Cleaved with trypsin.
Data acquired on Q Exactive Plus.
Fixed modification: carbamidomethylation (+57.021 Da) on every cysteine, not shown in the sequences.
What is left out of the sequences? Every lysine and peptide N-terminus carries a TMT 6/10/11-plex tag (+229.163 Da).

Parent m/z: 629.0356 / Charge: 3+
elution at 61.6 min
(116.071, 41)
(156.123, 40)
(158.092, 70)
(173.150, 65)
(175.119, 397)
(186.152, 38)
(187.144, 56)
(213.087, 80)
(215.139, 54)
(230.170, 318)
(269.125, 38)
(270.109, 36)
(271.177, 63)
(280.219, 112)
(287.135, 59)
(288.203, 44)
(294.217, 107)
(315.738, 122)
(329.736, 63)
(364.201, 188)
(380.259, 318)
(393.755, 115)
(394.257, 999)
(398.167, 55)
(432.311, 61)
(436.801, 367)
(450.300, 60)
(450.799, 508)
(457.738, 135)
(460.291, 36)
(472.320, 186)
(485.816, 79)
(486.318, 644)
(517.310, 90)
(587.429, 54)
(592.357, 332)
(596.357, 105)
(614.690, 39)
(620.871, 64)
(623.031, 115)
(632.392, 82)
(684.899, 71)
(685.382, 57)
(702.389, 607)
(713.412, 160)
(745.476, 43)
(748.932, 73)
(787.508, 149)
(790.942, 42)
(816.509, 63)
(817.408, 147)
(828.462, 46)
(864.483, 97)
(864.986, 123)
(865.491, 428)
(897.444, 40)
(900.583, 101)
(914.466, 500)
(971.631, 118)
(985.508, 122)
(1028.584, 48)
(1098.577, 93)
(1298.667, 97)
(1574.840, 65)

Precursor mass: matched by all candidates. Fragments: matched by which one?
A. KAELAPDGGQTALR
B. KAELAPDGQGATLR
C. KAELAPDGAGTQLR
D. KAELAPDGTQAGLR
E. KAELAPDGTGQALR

B, sequence KAELAPDGQGATLR.

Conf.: confident, 99%
Ions assigned: [(158.09, "y1-NH3"), (175.12, "y1"), (187.14, "internal TL-CO"), (213.09, "internal PD"), (215.14, "internal TL"), (230.17, "whole tag"), (270.11, "internal PDG"), (271.18, "y2-NH3"), (288.20, "y2"), (294.22, "b1^2"), (329.74, "b2^2"), (394.26, "b3^2"), (398.17, "internal PDGQ"), (450.80, "b4^2"), (457.74, "y9^2"), (460.29, "y4"), (486.32, "b5^2"), (517.31, "y5"), (587.43, "b1"), (592.36, "b7^2"), (620.87, "b8^2"), (623.03, "parent-H2O^3"), (684.90, "b9^2"), (702.39, "y7"), (713.41, "b10^2"), (748.93, "b11^2"), (787.51, "b3"), (790.94, "b12-NH3^2"), (817.41, "y8"), (897.44, "y9-NH3"), (900.58, "b4"), (914.47, "y9"), (971.63, "b5"), (985.51, "y10"), (1098.58, "y11"), (1298.67, "y13")]